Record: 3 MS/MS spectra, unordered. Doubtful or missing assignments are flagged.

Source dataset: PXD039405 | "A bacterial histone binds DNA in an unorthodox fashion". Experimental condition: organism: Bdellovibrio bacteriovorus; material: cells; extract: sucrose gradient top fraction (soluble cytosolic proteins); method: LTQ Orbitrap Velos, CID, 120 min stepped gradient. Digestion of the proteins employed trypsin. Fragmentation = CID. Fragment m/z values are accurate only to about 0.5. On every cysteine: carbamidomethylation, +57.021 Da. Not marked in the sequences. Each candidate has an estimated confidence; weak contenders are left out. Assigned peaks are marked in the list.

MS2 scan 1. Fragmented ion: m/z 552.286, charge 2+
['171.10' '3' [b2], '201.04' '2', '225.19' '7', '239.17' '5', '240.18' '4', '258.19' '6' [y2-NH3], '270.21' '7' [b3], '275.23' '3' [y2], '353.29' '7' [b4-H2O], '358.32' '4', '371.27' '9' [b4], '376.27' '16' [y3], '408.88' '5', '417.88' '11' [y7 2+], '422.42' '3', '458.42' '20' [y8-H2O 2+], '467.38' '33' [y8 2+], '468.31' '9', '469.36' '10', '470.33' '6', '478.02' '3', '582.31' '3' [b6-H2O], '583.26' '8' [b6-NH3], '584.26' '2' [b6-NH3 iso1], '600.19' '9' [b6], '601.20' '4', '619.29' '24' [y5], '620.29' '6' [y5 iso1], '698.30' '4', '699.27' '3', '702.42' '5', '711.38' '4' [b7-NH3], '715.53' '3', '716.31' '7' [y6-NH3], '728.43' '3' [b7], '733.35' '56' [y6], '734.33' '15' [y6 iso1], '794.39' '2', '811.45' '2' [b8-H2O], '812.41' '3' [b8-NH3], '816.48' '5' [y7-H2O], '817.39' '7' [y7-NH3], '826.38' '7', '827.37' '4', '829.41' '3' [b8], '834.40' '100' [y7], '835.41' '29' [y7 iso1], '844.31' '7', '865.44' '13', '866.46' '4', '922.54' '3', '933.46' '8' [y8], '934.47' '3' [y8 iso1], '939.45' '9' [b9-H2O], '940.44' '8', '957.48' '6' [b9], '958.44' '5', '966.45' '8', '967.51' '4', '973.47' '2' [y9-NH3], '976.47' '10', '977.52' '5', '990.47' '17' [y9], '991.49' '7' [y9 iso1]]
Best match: LGVTNDQTQK [0.99]
Calculated monoisotopic mass: 1102.5619 Da; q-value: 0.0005; From protein: Valine--tRNA ligase (valS, Q6MQK8); Location: 768-777; Protein's organism: Bdellovibrio bacteriovorus; Order not shown by the fragments: none

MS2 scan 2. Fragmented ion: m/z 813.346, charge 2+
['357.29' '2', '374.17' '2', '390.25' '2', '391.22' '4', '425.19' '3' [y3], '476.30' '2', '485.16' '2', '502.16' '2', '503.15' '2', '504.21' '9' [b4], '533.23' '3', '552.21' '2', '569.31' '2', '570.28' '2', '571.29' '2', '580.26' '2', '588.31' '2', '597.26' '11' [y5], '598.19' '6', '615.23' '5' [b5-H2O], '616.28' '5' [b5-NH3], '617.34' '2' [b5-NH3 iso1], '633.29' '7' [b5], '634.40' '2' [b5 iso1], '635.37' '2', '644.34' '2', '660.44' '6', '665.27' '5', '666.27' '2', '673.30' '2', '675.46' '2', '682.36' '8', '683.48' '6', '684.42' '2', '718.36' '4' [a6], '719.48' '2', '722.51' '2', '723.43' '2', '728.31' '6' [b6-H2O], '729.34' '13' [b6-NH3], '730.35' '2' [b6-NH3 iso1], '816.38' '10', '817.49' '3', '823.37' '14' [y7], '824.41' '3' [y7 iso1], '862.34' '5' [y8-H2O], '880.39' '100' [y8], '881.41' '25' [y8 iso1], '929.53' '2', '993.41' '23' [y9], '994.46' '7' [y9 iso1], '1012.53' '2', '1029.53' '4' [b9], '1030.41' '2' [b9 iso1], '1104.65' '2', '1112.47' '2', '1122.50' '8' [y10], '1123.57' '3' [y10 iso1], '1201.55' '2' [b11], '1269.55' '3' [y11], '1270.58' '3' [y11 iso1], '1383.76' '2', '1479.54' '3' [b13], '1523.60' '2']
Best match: LENM(+15.99)EIGPEGDM(+15.99)MK [0.55] / LENM(+15.99)EIGPEGDMM(+15.99)K [0.45]
The peaks do not settle the modification site.
From protein: Valine--tRNA ligase (valS, Q6MQK8); Location: 792-805; Protein's organism: Bdellovibrio bacteriovorus

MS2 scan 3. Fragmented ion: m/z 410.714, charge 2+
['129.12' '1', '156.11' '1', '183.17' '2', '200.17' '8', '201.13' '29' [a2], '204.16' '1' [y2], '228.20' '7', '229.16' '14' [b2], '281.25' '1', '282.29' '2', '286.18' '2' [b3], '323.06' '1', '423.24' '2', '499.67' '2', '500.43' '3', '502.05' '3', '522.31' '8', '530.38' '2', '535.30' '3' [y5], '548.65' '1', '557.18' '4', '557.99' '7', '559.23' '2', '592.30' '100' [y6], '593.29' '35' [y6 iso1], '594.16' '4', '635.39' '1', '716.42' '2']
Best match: DIGMLSGK [0.95]
Calculated monoisotopic mass: 819.4160 Da; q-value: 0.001; From protein: Valine--tRNA ligase (valS, Q6MQK8); Location: 847-854; Protein's organism: Bdellovibrio bacteriovorus; Order not shown by the fragments: D1-I2, M4-S6, G7-K8